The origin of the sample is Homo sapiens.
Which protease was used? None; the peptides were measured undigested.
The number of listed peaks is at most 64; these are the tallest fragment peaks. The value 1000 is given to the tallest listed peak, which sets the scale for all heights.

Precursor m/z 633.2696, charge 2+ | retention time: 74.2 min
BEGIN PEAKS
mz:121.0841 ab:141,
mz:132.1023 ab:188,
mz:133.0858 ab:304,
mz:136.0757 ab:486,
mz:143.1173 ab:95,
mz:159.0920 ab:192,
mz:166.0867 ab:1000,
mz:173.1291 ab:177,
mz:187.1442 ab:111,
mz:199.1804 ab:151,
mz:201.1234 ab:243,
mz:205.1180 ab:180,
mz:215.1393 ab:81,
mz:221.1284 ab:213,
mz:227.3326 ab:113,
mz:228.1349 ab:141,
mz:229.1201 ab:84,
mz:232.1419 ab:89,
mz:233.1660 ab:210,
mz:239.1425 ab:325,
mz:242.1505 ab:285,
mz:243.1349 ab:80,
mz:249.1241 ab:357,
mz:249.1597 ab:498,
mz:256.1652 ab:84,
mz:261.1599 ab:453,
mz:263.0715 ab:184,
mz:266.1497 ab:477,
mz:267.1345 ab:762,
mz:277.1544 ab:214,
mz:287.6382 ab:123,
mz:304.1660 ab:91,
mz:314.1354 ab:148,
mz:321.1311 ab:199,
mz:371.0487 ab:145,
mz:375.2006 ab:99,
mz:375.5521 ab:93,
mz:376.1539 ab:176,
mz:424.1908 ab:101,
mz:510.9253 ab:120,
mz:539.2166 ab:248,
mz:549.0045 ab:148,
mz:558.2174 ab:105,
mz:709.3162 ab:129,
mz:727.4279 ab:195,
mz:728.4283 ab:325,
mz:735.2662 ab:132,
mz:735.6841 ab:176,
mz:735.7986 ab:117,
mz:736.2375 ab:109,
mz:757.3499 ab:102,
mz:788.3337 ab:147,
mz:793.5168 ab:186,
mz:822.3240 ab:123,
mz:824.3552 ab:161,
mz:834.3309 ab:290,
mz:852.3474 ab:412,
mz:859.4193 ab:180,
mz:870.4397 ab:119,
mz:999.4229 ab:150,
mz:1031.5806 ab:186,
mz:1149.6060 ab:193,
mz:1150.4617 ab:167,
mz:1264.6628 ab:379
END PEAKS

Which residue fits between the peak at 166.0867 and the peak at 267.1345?
Difference 101.0478, in line with threonine (T) (residue mass 101.0477).

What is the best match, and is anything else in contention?
- YLM(ox)DPDTFTF	99%

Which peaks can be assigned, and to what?
y1 at 166.0867; y2 at 267.1345; b2 at 277.1544; b3 at 424.1908; b4 at 539.2166; b7 at 852.3474; b8 at 999.4229; y2-H2O at 249.1241; y6-H2O at 709.3162; y7-H2O at 824.3552; b7-H2O at 834.3309; a2 at 249.1597; internal PDT at 314.1354; internal LM(ox)D at 376.1539; immonium Y at 136.0757